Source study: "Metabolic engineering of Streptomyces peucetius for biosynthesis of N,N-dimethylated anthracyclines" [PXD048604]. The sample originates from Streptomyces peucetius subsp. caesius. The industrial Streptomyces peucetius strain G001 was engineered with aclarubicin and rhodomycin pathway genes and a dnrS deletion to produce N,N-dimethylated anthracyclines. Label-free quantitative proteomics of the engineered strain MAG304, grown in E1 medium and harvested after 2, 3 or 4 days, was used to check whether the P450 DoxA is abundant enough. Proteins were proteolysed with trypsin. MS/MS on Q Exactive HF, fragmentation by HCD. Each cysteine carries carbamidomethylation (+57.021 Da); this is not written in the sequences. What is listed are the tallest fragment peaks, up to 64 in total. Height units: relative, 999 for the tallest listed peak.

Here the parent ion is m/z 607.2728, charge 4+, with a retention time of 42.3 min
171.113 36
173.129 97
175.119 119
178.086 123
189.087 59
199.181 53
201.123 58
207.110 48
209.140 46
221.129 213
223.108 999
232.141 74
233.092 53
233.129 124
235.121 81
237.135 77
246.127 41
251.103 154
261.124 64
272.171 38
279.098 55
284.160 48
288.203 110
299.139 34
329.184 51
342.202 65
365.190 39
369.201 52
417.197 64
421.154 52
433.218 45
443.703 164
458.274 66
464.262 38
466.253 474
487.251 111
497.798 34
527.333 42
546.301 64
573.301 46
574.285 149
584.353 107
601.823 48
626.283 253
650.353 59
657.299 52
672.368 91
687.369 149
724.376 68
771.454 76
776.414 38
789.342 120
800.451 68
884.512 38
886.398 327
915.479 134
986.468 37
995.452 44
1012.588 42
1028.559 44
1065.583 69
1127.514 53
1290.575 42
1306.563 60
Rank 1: SYYDQGAVHVSFADPYCPHGR (fairly confident, 90%)
Modified residues: only the fixed ones; Formula: C108H148N30O33S; Calculated monoisotopic mass: 2425.0546 Da; Precursor error: +3.1 ppm; Share of listed intensity explained: 53%; Cleavages seen: 9 of 20; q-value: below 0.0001; Neutral mass: 2425.062 Da
What each peak is: 223.108 -> a2; 466.253 -> y4; 886.398 -> y7; 626.283 -> y5; 443.703 -> y7++; 251.103 -> b2; 233.129 -> PY-CO internal; 789.342 -> y6; 175.119 -> y1; 235.121 -> PH internal; 237.135 -> VH internal; 232.141 -> y2; 261.124 -> PY internal; 1306.563 -> y11; 279.098 -> YD internal; 233.092 -> b2-H2O; 421.154 -> PYC internal; 369.201 -> y3; 209.140 -> VH-CO internal; 171.113 -> AV internal